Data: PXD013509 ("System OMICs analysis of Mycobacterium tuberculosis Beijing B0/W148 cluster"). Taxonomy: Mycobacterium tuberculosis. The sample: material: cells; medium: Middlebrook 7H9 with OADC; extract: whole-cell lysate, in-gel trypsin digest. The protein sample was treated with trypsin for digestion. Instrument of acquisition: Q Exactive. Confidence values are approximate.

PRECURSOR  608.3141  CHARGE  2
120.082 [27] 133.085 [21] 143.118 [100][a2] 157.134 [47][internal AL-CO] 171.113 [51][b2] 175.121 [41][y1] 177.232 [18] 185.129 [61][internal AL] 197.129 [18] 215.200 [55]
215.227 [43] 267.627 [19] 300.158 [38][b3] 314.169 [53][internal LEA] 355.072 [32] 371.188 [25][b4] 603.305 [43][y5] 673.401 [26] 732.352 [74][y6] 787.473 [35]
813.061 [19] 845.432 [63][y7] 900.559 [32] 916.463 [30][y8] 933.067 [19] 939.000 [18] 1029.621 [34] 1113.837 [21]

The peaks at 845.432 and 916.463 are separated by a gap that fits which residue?
Spacing 71.031 -> alanine (A), residue mass 71.037.

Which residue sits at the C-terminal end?
Arginine [R].

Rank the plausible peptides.
1. GLEALEAEVER, 0.99

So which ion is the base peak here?
m/z 143.118: a2, the first 2 residues (GL), charge 1+, minus CO.